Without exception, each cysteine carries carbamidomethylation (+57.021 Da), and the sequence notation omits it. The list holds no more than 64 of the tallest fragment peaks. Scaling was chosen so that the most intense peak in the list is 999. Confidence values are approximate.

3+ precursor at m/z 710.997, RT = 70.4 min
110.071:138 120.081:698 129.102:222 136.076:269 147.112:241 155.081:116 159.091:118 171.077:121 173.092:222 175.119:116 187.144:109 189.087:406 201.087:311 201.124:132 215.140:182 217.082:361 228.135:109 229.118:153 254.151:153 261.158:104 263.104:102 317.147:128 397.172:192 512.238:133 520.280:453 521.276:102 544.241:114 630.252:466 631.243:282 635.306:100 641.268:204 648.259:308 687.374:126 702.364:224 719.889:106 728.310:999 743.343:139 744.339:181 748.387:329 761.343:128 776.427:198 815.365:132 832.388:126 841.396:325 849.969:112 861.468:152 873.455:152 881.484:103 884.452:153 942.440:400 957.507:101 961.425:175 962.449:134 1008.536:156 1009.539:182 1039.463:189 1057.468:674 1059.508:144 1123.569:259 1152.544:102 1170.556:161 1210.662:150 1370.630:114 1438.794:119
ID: EAFDNAIAELDTLSEDSYK
Estimated probability: 99%
Could also be: none found
Modified residues: none
Theoretical neutral mass: 2129.9641 Da
Backbone bonds with an ion: 12 of 18
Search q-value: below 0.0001
Observed mass: 2129.969 Da
Residues whose order the peaks leave open: E1-A2, F3-A6, D16-Y18
Ion assignments: 147.112 is y1 | 512.238 is y4 | 641.268 is y5 | 728.310 is y6 | 841.396 is y7 | 942.440 is y8 | 1057.468 is y9 | 1170.556 is y10 | 1370.630 is y12 | 201.087 is b2 | 648.259 is b6 | 761.343 is b7 | 832.388 is b8 | 961.425 is b9 | 129.102 is y1-H2O | 1039.463 is y9-H2O | 1152.544 is y10-H2O | 630.252 is b6-H2O | 631.243 is b6-NH3 | 743.343 is b7-H2O | 815.365 is b8-NH3 | 173.092 is a2 | 187.144 is internal TL-CO | 189.087 is internal DT-CO | 201.124 is internal LS | 215.140 is internal TL | 217.082 is internal DT | 229.118 is internal LD | 263.104 is internal FD | 120.081 is imm(F) | 136.076 is imm(Y)

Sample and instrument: The analysed material came from Scophthalmus maximus. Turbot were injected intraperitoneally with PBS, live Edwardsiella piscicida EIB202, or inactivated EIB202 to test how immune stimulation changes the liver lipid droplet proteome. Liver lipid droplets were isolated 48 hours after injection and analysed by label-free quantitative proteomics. Sample conditions: material: liver lipid droplets; time: 48 hours post-injection; treatment: PBS injection (control). The proteins underwent trypsin digestion. The measurements used Q Exactive HF as the mass spectrometer and HCD for fragmentation.